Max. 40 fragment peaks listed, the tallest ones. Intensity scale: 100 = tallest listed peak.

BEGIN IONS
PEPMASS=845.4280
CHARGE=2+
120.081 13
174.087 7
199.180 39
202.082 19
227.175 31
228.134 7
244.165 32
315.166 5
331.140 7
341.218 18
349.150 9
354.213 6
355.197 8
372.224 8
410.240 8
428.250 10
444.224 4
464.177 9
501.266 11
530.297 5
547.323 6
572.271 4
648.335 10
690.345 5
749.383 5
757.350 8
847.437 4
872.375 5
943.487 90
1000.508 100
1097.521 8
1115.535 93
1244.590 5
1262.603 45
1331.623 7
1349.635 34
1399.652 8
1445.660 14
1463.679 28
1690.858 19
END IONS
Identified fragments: 244.165 is y2 +PK, 372.224 is y3 +Q, 501.266 is y4 +E, 648.335 is y5 +F, 749.383 is y6 +T, 943.487 is y8 +PP, 1000.508 is y9 +G, 1115.535 is y10 +D, 1262.603 is y11 +F, 1349.635 is y12 +S, 1463.679 is y13 +N, 227.175 is b2 +LL, 341.218 is b3 +N, 428.250 is b4 +S, 690.345 is b6 +FD, 354.213 is y3-18, 355.197 is y3-17, 1097.521 is y10-18, 1244.590 is y11-18, 1331.623 is y12-18, 1445.660 is y13-18, 410.240 is b4-18, 199.180 is a2, 174.087 is internal NS-28, 202.082 is internal NS, 228.134 is internal LN, 315.166 is internal LNS, 331.140 is internal NSF-18, 349.150 is internal NSF, 464.177 is internal NSFD, 572.271 is internal PPTFE, 120.081 is imm(F)
Proposed peptide: LLNSFDGPPTFEQPK
P(correct): 99%
Formula: C78H116N18O24; Monoisotopic mass: 1688.8410 Da; Error: +0.3 ppm; Bonds covered: 11 of 14; Measured neutral mass: 1688.841 Da; Order not fixed by the main ion series: P14-K15

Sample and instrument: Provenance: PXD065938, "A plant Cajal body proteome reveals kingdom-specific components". Species: Nicotiana benthamiana. Proteolytic enzyme: trypsin. Fragment peaks have been charge-reduced to 1+ wherever their charge could be determined.